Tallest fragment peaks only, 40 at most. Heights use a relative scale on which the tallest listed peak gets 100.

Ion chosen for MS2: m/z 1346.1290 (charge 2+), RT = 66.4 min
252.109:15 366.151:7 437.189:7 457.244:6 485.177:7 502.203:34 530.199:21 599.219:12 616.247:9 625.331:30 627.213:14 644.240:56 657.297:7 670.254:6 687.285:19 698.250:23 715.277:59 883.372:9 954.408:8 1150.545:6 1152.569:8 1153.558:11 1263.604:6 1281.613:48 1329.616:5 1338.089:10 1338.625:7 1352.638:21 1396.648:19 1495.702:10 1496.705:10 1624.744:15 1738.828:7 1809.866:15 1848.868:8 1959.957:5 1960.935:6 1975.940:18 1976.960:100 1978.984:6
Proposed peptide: YDNHNAPAAIEVDEAANRDPAFYK (99%)
PTMs: none; Elemental formula: C118H171N33O40; Protein match: Hemocyanin/hexamerin middle domain-containing protein (g.21749, A0A1B6FNL6)
Fragment assignments: 252.109: NH internal | 366.151: NHN internal | 437.189: NHNA internal | 457.244: y3 | 502.203: a4 | 530.199: b4 | 616.247: a5 | 625.331: y5 | 627.213: b5-NH3 | 644.240: b5 | 687.285: a6 | 698.250: b6-NH3 | 715.277: b6 | 883.372: b8 | 954.408: b9 | 1152.569: y10 | 1263.604: y11-H2O | 1281.613: y11 | 1396.648: y12 | 1495.702: y13 | 1496.705: y13 isotope | 1624.744: y14 | 1959.957: y18-NH3 | 1976.960: y18

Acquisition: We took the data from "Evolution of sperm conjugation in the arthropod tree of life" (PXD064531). Sample details: organism: Cuerna striata; material: spermatostyles (pooled from several males); extract: SDS-PAGE gel slice, in-gel tryptic digest; fraction: gel slice 2. Proteolytic enzyme: trypsin. The peptides were measured on Orbitrap Fusion Lumos.